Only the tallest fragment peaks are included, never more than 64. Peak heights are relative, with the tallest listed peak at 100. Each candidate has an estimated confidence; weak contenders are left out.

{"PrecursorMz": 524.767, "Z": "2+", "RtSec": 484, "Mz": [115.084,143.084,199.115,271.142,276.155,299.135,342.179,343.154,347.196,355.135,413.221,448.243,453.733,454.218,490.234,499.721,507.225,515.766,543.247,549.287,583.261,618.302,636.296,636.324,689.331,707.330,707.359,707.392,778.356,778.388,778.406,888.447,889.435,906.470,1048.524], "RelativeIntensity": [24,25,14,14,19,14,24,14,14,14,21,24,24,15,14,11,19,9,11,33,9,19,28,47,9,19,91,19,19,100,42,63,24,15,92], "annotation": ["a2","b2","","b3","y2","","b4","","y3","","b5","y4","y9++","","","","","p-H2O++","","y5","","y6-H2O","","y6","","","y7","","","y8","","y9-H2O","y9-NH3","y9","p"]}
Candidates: {"AAQAASTTAEK": "99%"}
Modifications: none; Chemical formula: C42H73N13O18; Matched intensity: 71%; Neutral mass: 1047.519 Da; Order taken from the database: E10-K11

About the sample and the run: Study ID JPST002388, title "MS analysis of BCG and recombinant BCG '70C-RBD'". Recorded for this sample: organism: Mycobacterium bovis BCG; medium: Sauton medium; extract: SDS-PAGE gel band, in-gel trypsin digest. Proteolysis was carried out with trypsin. Analysis was carried out on TripleTOF 5600.